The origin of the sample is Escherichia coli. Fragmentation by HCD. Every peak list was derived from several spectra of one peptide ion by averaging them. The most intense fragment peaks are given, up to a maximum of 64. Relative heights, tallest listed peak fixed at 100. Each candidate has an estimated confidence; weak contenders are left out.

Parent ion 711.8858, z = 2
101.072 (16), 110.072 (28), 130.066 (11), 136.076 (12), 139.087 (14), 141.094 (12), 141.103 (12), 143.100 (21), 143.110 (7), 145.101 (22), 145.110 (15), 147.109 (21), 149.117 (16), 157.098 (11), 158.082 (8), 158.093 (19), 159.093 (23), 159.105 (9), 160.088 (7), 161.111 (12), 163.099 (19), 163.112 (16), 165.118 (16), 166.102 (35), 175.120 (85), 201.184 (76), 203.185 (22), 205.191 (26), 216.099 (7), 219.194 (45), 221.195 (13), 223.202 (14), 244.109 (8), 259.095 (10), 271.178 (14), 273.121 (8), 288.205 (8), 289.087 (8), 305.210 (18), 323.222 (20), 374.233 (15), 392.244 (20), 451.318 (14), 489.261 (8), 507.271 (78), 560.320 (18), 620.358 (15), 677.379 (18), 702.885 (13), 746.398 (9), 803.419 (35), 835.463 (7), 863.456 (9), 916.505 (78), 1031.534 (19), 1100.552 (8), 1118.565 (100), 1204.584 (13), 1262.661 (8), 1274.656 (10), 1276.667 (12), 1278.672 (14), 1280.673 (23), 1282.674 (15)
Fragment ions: y1 (175.12), b2 (507.27), y8 (916.51), y7 (803.42), Imm-W (159.09), b1 (392.24), y1-17 (158.09), y9 (1031.53), cleaved tag (305.21), y5 (560.32), b4 (677.38), Imm-Q (101.07), b3 (620.36), y2-17 (271.18), precursor-18^2+ (702.89), y6 (746.40), b5 (863.46), internal GSQ (273.12), internal GW (244.11), b2-18 (489.26), y2 (288.21), internal SQ (216.10), a5 (835.46)
What it could be:
1. (itraq8)-SDIGWGSQIR (prob. 99%)
Modified residues: an iTRAQ 8-plex tag on the N-terminus | Molecular formula: C55[13C]7H99N18[15N]O19 | Explained intensity: 40% | Cleavages seen: 7 of 9 | From protein: Peptide chain release factor RF2 (prfB, P07012) | Location: 315-324 | Order not fixed by the main ion series: G6-Q8